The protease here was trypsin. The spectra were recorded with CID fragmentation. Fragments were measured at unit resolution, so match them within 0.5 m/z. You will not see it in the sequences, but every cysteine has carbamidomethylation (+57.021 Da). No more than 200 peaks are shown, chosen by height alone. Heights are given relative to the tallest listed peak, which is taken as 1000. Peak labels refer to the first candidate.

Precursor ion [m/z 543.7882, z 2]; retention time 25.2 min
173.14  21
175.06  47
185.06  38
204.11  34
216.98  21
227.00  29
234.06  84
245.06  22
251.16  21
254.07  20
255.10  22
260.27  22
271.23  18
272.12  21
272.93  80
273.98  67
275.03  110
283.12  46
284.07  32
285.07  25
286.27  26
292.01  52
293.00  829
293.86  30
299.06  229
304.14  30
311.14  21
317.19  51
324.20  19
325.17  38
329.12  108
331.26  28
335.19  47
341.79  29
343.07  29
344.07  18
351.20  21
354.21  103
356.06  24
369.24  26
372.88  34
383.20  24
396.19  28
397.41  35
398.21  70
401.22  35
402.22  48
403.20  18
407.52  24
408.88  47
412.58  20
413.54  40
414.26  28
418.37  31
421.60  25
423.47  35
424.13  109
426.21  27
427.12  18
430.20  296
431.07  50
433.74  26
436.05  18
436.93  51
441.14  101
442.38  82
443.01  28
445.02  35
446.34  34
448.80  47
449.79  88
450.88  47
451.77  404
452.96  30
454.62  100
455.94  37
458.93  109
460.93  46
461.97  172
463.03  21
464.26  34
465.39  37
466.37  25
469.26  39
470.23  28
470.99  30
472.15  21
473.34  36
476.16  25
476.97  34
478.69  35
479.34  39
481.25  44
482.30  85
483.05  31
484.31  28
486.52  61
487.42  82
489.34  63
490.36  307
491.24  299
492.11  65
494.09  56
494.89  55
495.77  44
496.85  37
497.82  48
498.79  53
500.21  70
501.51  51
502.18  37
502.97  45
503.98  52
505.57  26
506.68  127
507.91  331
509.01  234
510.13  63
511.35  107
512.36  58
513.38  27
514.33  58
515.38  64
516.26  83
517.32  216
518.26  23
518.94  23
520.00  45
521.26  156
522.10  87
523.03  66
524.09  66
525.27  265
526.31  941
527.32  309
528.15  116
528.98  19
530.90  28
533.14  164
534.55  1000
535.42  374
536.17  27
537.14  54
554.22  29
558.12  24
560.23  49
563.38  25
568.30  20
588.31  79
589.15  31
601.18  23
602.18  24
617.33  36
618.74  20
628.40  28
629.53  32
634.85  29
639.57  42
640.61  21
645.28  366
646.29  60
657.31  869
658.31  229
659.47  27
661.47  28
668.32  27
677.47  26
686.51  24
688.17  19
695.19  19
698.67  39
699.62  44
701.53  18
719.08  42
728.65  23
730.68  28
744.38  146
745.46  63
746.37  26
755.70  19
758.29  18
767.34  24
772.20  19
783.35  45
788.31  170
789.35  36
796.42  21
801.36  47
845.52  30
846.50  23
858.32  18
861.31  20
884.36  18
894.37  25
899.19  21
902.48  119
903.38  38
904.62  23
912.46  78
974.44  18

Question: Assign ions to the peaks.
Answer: y1 175.06, y2 304.14, y3 441.14, y4 588.31, y5 645.28, y6 744.38, y8 902.48, y8++ 451.77, y9++ 487.42, b9 912.46, y3-NH3 or b5-H2O 424.13, parent-H2O++ 534.55, y4 iso1 589.15, y6 iso1 745.46, y8 iso1 903.38

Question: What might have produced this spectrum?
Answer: LAGTVGFHER
ID confidence: 99%

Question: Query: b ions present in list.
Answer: b9.

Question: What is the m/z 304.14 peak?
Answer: The ion at m/z 304.14 is y2, corresponding to the last 2 residues (ER), charge 1+.